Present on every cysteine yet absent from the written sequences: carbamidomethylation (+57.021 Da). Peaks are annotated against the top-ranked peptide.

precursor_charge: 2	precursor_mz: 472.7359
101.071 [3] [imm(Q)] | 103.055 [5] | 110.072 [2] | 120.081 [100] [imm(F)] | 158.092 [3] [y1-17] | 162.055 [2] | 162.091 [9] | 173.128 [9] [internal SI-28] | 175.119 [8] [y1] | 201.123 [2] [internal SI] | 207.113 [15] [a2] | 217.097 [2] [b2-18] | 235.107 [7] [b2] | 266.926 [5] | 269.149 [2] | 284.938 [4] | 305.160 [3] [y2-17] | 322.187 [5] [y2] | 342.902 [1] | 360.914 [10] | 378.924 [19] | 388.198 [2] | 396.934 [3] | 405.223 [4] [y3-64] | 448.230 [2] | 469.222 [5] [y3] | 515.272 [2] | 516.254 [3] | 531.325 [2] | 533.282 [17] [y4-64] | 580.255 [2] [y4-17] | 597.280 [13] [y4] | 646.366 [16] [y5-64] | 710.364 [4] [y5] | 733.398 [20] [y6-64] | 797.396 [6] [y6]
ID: FSIQM(ox)FR - secure
Modifications: oxidation on M5 | Theoretical neutral mass: 943.4586 Da | Precursor error: -1.4 ppm | Share of listed intensity explained: 76% | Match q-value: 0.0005 | Taxon: Rattus norvegicus | Order taken from the database: none

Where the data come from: The sample under study is from Rattus norvegicus. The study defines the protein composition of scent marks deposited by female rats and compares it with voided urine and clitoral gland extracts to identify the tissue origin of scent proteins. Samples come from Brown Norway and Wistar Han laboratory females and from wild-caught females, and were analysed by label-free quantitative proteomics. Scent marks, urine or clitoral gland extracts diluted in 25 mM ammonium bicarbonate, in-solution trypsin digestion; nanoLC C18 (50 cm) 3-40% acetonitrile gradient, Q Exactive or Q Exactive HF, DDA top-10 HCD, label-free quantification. The protein sample was treated with trypsin for digestion.